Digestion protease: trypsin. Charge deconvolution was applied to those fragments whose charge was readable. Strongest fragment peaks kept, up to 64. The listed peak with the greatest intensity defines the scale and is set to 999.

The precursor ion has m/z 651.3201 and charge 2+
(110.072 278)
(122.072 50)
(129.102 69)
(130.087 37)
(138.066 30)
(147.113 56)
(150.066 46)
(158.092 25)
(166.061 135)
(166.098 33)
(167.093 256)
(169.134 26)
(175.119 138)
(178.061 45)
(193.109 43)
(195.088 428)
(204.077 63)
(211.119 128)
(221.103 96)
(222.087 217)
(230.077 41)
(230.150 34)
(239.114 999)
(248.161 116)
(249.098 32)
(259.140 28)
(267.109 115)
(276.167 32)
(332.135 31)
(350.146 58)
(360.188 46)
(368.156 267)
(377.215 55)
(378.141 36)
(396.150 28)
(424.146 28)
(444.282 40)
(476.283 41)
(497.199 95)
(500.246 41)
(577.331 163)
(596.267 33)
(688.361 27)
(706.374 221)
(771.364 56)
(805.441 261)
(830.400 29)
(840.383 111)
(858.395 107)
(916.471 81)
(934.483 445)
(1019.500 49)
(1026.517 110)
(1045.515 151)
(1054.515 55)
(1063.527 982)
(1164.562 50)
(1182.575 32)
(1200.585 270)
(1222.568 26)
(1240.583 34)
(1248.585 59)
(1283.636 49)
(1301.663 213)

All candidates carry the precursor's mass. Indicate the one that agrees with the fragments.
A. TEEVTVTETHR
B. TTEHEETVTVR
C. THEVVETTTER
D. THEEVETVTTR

Which one? D, THEEVETVTTR.

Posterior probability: 0.99
Ions assigned:
imm H: 110.072
y1-NH3+: 158.092
y1+: 175.119
a2+: 211.119
b2-H2O+: 221.103
b2+: 239.114
HE-H2O internal: 249.098
y2-NH3+: 259.140
HE internal: 267.109
y2+: 276.167
b3-H2O+: 350.146
y3-NH3+: 360.188
b3+: 368.156
y3+: 377.215
HEE-H2O internal: 378.141
HEE internal: 396.150
y4+: 476.283
b4+: 497.199
y5+: 577.331
b5+: 596.267
y6-H2O+: 688.361
y6+: 706.374
y7+: 805.441
y8-H2O+: 916.471
y8+: 934.483
y9-H2O+: 1045.515
y9+: 1063.527
y10-H2O+: 1182.575
y10+: 1200.585